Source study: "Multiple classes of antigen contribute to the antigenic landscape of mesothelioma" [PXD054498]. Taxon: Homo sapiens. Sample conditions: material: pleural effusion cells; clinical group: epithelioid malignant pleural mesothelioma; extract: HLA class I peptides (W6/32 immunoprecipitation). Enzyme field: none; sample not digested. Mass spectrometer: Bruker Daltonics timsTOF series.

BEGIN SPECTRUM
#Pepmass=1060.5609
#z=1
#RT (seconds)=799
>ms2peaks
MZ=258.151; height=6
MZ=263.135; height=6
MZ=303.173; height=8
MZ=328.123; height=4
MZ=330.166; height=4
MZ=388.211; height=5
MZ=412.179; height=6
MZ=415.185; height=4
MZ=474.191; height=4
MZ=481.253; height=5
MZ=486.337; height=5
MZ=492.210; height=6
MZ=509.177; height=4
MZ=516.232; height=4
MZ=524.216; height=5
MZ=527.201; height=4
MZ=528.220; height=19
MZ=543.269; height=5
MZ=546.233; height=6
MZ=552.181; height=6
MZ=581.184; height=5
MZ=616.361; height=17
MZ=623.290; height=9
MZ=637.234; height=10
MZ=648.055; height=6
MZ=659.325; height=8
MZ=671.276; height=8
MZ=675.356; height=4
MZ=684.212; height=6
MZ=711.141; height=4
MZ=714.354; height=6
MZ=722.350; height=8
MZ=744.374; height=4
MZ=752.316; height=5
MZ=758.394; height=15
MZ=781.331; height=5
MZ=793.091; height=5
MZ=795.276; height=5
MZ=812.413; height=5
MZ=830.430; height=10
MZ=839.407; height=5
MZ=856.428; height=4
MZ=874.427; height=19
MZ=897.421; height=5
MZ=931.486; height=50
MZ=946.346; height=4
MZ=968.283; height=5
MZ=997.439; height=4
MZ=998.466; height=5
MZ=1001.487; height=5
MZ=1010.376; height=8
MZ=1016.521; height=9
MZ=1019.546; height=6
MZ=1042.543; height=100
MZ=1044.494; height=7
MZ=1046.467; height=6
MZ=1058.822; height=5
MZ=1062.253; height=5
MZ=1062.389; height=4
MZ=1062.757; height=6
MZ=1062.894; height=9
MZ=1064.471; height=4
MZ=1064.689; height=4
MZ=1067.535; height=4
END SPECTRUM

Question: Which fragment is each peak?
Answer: 303.173 y2; 616.361 y5; 931.486 y8; 546.233 b5; 659.325 b6; 758.394 b7; 528.220 b5-18; 1042.543 precursor-18

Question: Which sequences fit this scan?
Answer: EVSETLVQR
Match probability: 98%
Lower-ranked matches: none found

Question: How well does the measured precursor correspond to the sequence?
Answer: Calculation gives m/z 1060.5633, hence an error of -2.3 ppm.

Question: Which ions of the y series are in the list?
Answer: y2, y5 and y8.

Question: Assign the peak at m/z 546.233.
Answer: That's b5 at m/z 546.233, in other words the first 5 residues (EVSET), charge 1+.

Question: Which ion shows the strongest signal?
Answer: The annotation at m/z 1042.543 is precursor-18, which stands for the whole peptide after loss of water.